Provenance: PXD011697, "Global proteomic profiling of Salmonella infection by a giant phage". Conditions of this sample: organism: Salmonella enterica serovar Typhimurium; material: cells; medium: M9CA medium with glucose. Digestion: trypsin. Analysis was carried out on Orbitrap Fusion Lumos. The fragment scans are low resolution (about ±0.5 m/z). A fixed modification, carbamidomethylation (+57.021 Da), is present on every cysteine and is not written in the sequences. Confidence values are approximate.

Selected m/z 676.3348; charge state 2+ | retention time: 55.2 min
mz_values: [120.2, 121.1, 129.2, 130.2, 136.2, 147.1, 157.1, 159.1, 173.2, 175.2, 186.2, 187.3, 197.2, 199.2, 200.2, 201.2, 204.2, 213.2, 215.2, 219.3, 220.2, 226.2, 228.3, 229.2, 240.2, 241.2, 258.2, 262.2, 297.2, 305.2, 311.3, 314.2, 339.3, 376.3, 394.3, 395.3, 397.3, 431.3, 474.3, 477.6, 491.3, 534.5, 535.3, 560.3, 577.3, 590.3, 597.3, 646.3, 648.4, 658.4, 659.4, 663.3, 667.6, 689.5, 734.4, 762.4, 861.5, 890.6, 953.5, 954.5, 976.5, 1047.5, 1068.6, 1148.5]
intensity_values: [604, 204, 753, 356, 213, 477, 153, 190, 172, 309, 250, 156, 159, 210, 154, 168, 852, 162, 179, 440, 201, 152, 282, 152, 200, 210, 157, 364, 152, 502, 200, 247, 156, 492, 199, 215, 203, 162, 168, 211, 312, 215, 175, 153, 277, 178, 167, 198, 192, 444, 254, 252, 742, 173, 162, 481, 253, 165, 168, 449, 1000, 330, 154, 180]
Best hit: (ac)-RDWYVVDATGK
Assignment confidence: 70%
Runners-up: something else (30%)
Measured neutral mass: 1350.655 Da
Annotation: 129.2: y1-H2O | 136.2: immonium Y | 147.1: y1 | 159.1: immonium W | 186.2: y2-H2O | 199.2: b1 | 204.2: y2 | 297.2: b2-NH3 | 305.2: y3 | 314.2: b2 | 376.3: y4 | 431.3: b6²⁺ | 474.3: y5-NH3 | 491.3: y5 | 577.3: y10²⁺ | 590.3: y6 | 646.3: b4-NH3 | 663.3: b4 | 667.6: parent-H2O²⁺ | 689.5: y7 | 734.4: a5 | 762.4: b5 | 861.5: b6 | 976.5: b7 | 1047.5: b8 | 1148.5: b9